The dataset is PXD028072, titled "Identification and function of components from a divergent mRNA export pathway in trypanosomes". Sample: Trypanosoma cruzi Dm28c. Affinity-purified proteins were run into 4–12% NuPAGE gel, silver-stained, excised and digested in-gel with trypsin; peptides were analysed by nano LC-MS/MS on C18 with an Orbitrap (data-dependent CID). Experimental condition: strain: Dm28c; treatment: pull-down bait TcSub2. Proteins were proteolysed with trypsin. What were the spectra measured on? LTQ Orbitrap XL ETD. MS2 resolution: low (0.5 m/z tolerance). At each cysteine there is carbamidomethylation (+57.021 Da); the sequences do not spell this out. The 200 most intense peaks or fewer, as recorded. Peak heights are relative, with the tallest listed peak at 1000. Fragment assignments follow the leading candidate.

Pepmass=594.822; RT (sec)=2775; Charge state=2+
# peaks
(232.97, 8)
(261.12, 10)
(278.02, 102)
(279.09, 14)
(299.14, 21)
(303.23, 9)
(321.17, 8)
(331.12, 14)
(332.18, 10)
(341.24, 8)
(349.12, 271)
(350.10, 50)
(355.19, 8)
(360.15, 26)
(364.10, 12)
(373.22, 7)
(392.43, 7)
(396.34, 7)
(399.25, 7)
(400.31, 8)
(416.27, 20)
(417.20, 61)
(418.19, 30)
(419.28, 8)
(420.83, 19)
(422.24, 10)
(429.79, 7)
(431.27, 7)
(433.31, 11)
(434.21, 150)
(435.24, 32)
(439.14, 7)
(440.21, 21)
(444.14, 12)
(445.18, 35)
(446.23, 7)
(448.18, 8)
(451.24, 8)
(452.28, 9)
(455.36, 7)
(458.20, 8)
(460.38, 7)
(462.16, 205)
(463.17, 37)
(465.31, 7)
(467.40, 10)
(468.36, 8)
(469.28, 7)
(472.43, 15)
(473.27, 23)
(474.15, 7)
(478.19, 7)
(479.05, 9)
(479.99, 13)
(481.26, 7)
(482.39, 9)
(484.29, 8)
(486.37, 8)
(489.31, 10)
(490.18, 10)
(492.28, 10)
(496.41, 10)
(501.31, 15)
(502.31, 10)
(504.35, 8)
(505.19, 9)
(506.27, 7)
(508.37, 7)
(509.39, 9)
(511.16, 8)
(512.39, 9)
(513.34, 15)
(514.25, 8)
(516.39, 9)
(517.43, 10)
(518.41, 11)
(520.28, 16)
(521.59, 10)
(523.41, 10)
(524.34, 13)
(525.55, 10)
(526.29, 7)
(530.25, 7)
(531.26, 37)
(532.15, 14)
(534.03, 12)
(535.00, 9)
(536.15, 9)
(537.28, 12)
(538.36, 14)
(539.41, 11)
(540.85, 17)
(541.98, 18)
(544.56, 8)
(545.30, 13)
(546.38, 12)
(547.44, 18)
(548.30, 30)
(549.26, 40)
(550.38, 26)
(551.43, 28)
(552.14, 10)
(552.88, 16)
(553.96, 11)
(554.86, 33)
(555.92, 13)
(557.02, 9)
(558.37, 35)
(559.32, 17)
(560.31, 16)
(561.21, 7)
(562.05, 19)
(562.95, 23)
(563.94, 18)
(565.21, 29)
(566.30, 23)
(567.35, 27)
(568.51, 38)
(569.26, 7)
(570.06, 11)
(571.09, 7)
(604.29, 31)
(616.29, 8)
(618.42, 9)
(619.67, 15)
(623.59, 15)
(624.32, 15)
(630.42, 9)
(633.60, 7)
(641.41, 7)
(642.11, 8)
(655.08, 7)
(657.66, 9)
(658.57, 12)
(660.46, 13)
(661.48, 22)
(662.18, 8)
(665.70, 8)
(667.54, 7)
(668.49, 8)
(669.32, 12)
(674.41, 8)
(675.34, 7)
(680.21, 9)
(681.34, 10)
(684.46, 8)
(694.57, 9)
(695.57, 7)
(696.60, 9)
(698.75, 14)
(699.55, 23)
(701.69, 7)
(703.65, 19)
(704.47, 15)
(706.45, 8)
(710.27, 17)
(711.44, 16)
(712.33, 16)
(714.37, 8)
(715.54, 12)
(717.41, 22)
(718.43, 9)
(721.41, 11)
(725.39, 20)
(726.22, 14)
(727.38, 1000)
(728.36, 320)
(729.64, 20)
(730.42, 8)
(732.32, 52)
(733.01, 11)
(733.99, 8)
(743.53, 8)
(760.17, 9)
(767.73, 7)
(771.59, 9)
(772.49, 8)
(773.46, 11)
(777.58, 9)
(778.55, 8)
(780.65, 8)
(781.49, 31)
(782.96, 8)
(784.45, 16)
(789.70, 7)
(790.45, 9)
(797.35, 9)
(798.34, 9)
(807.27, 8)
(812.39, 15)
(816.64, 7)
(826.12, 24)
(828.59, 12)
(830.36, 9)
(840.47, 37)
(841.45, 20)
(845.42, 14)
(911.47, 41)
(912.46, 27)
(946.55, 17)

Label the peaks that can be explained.
y3 +QDR: 418.19
y4 +I: 531.26
y6 +PV: 727.38
y7 +I: 840.47
y8 +A: 911.47
b2 +YN: 278.02
b3 +A: 349.12
b4 +I: 462.16
b4-NH3: 445.18
a4: 434.21
b3 M+1: 350.10
y3 M+1: 419.28
b4-NH3 M+1: 446.23
b4 M+1: 463.17
y4 M+1: 532.15
y6 M+1: 728.36
y7 M+1: 841.45
y8 M+1: 912.46

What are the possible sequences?
YNAIPVIQDR
Probability correct: 0.99

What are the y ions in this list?
y3, y4, y6, y7 and y8.

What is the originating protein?
ATP-dependent Clp protease subunit (TCDM_12171, V5AYJ4), residues 503 to 512.

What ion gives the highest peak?
That's y6 at m/z 727.38, in other words the last 6 residues (PVIQDR), charge 1+.

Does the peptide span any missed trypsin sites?
The peptide contains none.